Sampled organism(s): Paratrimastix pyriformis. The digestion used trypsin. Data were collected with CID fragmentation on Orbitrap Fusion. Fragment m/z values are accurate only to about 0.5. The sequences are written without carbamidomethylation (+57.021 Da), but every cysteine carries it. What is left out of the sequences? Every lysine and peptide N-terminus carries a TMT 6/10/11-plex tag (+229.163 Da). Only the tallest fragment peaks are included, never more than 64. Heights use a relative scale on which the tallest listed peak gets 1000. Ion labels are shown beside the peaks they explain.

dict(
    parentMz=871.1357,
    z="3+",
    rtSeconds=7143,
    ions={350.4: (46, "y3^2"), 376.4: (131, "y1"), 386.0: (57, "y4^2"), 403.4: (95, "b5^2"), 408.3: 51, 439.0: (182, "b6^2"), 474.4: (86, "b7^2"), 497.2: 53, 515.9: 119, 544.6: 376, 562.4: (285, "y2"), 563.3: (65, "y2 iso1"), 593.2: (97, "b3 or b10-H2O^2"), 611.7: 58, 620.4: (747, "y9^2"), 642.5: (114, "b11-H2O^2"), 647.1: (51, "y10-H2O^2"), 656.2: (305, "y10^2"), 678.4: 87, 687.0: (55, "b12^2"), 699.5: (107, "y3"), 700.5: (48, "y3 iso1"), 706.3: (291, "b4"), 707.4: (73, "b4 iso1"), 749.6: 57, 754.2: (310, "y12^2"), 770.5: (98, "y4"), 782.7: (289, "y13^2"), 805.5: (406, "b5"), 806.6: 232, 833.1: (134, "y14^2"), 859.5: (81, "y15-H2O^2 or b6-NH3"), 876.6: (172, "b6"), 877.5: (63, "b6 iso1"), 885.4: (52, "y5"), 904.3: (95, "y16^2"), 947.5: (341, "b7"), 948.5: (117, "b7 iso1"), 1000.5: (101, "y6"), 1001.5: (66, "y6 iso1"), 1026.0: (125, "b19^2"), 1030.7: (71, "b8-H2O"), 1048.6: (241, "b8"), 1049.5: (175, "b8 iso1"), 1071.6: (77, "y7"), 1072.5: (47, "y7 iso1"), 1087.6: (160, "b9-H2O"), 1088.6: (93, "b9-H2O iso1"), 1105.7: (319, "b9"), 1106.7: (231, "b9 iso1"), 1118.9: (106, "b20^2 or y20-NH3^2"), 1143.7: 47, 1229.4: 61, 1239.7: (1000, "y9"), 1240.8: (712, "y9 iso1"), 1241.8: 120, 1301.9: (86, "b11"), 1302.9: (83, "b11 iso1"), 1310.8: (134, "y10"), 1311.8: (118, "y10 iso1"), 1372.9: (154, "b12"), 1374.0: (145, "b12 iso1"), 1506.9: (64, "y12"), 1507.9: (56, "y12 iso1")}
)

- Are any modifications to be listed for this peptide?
  No, there is none to report.

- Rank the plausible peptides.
    ESFLVAATGPVAPAADDAHWK: 0.99

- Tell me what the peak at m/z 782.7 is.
  The m/z 782.7 peak is y13^2, meaning the last 13 residues (GPVAPAADDAHWK), charge 2+.